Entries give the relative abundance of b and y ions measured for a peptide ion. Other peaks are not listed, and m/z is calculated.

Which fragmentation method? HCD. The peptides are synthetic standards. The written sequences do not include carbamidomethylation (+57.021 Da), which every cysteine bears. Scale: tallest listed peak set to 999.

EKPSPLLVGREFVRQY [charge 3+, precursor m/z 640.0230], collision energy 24
182.081 ... 10 <y1>
258.145 ... 20 <b2>
738.920 ... 60 <y12(2+)>
782.436 ... 30 <y13(2+)>
830.962 ... 999 <y14(2+)>

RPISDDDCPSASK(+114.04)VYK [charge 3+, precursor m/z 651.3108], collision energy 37
147.113 ... 120 <y1>
254.161 ... 70 <b2>
310.176 ... 110 <y2>
342.669 ... 30 <b6(2+)>
367.245 ... 160 <b3>
400.183 ... 50 <b7(2+)>
409.245 ... 70 <y3>
454.277 ... 50 <b4>
497.272 ... 50 <y8(2+)>
569.304 ... 170 <b5>
684.331 ... 310 <b6>
738.414 ... 150 <y5>
799.358 ... 999 <b7>
809.452 ... 140 <y6>
896.484 ... 230 <y7>
959.389 ... 250 <b8>
993.536 ... 250 <y8>
1143.474 ... 30 <b10>

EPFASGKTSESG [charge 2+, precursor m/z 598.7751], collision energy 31
163.071 ... 500 <y2>
227.103 ... 40 <b2>
292.114 ... 30 <y3>
379.146 ... 30 <y4>
480.194 ... 40 <y5>
485.727 ... 50 <y10(2+)>
534.254 ... 180 <y11(2+)>
608.289 ... 70 <y6>
665.310 ... 500 <y7>
752.342 ... 999 <y8>
823.379 ... 440 <y9>
970.448 ... 310 <y10>

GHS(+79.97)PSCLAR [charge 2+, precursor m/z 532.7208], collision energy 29
175.119 ... 70 <y1>
195.088 ... 569 <b2>
246.156 ... 30 <y2>
352.181 ... 20 <y6(2+)>
359.240 ... 20 <y3>
362.086 ... 150 <b3>
504.210 ... 90 <y8(2+)>
519.271 ... 20 <y4>
606.303 ... 30 <y5>
703.356 ... 999 <y6>
870.354 ... 220 <y7>

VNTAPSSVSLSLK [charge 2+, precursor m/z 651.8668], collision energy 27
147.113 ... 10 <y1>
214.119 ... 260 <b2>
315.166 ... 250 <b3>
347.229 ... 30 <y3>
386.203 ... 90 <b4>
459.269 ... 220 <y9(2+)>
460.313 ... 10 <y4>
494.787 ... 30 <y10(2+)>
547.345 ... 40 <y5>
646.413 ... 20 <y6>
733.445 ... 30 <y7>
820.477 ... 40 <y8>
917.530 ... 999 <y9>
988.567 ... 140 <y10>
1089.615 ... 160 <y11>
1203.658 ... 10 <y12>

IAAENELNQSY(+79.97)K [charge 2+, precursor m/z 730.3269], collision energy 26
147.113 ... 110 <y1>
185.128 ... 899 <b2>
256.166 ... 420 <b3>
385.208 ... 270 <b4>
390.142 ... 200 <y2>
477.174 ... 430 <y3>
499.251 ... 110 <b5>
538.226 ... 150 <y8(2+)>
602.748 ... 120 <y9(2+)>
605.233 ... 190 <y4>
628.294 ... 200 <b6>
638.266 ... 859 <y10(2+)>
673.785 ... 450 <y11(2+)>
719.276 ... 959 <y5>
741.378 ... 110 <b7>
832.360 ... 879 <y6>
855.421 ... 50 <b8>
961.403 ... 370 <y7>
983.479 ... 80 <b9>
1070.511 ... 20 <b10>
1075.446 ... 999 <y8>
1204.488 ... 420 <y9>
1275.525 ... 929 <y10>
1313.541 ... 20 <b11>
1346.562 ... 300 <y11>

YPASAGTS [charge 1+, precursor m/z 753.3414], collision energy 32
207.098 ... 60 <y2>
261.123 ... 999 <b2>
264.119 ... 120 <y3>
332.160 ... 659 <b3>
419.193 ... 629 <b4>
422.188 ... 220 <y5>
490.230 ... 440 <b5>
547.251 ... 280 <b6>
590.278 ... 749 <y7>
648.299 ... 210 <b7>

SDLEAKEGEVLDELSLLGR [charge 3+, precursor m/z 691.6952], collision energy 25
175.119 ... 40 <y1>
203.066 ... 80 <b2>
232.140 ... 310 <y2>
316.150 ... 110 <b3>
329.716 ... 20 <y6(2+)>
345.224 ... 300 <y3>
445.193 ... 110 <b4>
451.751 ... 20 <y8(2+)>
458.309 ... 300 <y4>
480.219 ... 50 <b9(2+)>
508.293 ... 60 <y9(2+)>
516.230 ... 80 <b5>
529.754 ... 130 <b10(2+)>
545.341 ... 999 <y5>
557.827 ... 10 <y10(2+)>
586.296 ... 50 <b11(2+)>
643.809 ... 210 <b12(2+)>
644.325 ... 130 <b6>
658.425 ... 410 <y6>
708.330 ... 250 <b13(2+)>
764.872 ... 50 <b14(2+)>
773.368 ... 30 <b7>
779.428 ... 40 <y14(2+)>
787.467 ... 230 <y7>
808.388 ... 70 <b15(2+)>
814.946 ... 120 <y15(2+)>
830.389 ... 20 <b8>
864.931 ... 10 <b16(2+)>
879.468 ... 120 <y16(2+)>
902.494 ... 559 <y8>
936.010 ... 80 <y17(2+)>
959.432 ... 240 <b9>
1015.578 ... 130 <y9>
1058.500 ... 340 <b10>
1114.647 ... 10 <y10>
1171.584 ... 90 <b11>
1286.611 ... 50 <b12>
1415.654 ... 70 <b13>

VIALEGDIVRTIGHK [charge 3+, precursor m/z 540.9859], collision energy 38
147.113 ... 420 <y1>
213.160 ... 999 <b2>
284.172 ... 180 <y2>
284.197 ... 230 <b3>
341.193 ... 260 <y3>
454.277 ... 70 <y4>
462.293 ... 140 <y8(2+)>
519.806 ... 30 <y9(2+)>
548.317 ... 300 <y10(2+)>
555.325 ... 100 <y5>
584.340 ... 10 <b11(2+)>
612.838 ... 420 <y11(2+)>
669.380 ... 320 <y12(2+)>
704.899 ... 549 <y13(2+)>
711.426 ... 180 <y6>
761.441 ... 30 <y14(2+)>
810.494 ... 240 <y7>
910.524 ... 30 <b9>
923.578 ... 240 <y8>
1038.605 ... 110 <y9>
1095.627 ... 480 <y10>
1224.670 ... 320 <y11>
1337.779 ... 10 <b13>

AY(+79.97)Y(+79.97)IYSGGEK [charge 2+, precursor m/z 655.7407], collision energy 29
147.113 ... 380 <y1>
315.074 ... 609 <b2>
333.177 ... 70 <y3>
390.198 ... 300 <y4>
477.230 ... 609 <y5>
558.104 ... 999 <b3>
640.294 ... 939 <y6>
671.188 ... 260 <b4>
753.378 ... 460 <y7>
996.407 ... 679 <y8>
1239.437 ... 100 <y9>

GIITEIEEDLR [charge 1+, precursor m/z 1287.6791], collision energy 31
175.119 ... 180 <y1>
284.197 ... 30 <b3>
288.203 ... 999 <y2>
385.245 ... 20 <b4>
403.230 ... 100 <y3>
514.287 ... 90 <b5>
532.273 ... 120 <y4>
627.371 ... 40 <b6>
661.315 ... 20 <y5>
756.414 ... 20 <b7>
774.399 ... 140 <y6>
885.456 ... 20 <b8>
903.442 ... 20 <y7>
1000.483 ... 40 <b9>
1004.490 ... 20 <y8>
1113.567 ... 10 <b10>